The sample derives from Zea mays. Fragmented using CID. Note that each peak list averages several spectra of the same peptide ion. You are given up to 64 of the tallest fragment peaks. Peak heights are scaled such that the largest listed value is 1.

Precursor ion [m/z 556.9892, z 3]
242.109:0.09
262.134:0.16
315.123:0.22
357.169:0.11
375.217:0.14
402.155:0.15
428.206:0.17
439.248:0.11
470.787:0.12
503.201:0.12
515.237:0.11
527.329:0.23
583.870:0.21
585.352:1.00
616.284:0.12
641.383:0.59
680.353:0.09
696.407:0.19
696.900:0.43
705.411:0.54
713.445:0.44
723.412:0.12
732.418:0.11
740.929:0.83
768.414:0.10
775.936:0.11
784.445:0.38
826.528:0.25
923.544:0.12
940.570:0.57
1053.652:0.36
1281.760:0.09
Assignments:
y2 262.13
y3 375.22
y5 585.35
y6 713.45
y7 826.53
y8 940.57
y8(2+) 470.79
y9 1053.65
y9(2+) 527.33
y10(2+) 583.87
y11 1281.76
y11(2+) 641.38
y12(2+) 705.41
y13(2+) 740.93
y14(2+) 784.45
b5 503.20
b6 616.28
y8-17 923.54
y12-17(2+) 696.90
y13-17(2+) 732.42
y14-17(2+) 775.94
b3-18 242.11
internal AQD 315.12
internal QDI 357.17
internal SAQD 402.16
internal AQDI 428.21
internal PLID 439.25
Peptide candidates:
* TSAQDIINLKPLIDK [0.99]
Chemical formula: C74H129N19O24 | Calculated mass: 1667.9458 Da | Share of listed intensity explained: 93% | Bond coverage: 12 of 14 | Residues the ladder does not order: P11-L12, D14-K15